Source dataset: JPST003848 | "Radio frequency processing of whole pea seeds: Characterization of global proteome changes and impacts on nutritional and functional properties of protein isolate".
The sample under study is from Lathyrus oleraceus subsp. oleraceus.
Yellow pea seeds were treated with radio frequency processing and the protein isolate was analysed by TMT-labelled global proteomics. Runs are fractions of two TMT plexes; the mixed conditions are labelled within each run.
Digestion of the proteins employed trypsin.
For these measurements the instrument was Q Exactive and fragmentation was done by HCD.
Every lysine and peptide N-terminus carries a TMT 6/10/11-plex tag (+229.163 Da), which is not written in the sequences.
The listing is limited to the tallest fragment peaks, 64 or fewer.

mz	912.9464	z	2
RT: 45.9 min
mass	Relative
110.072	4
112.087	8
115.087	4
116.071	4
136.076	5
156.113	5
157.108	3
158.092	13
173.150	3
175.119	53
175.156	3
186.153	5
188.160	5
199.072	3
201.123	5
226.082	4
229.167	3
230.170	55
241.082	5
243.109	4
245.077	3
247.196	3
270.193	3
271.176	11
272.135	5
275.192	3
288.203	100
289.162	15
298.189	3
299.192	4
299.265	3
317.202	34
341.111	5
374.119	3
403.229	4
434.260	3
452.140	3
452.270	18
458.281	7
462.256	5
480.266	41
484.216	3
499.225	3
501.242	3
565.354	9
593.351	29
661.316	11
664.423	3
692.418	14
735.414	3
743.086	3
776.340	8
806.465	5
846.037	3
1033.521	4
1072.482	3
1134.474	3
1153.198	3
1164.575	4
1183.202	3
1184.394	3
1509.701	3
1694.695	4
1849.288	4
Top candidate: SYLVNQDDEEDLR
Conf.: firm
Modified residues: only the fixed ones | Formula: C74[13C]4H122N19[15N]O30 | Precursor mass error: +2.3 ppm | Explained intensity: 74% | Bond coverage: 10 of 12 | Cleavage: one end was not made by the enzyme | Order not shown by the fragments: Q6-D7
Peak identities:
ion	m/z
y1	175.119
y2	288.203
y3	403.229
y5	661.316
y6	776.340
b1	317.202
b2	480.266
b3	593.351
b4	692.418
b5	806.465
b8	1164.575
y1-H2O	157.108
y1-NH3	158.092
y2-H2O	270.193
y2-NH3	271.176
b2-H2O	462.256
a2	452.270
a3	565.354
a4	664.423
internal NQ	243.109
internal DE	245.077
internal DEE	374.119
imm R-NH3	112.087
imm Y	136.076
intact tag	230.170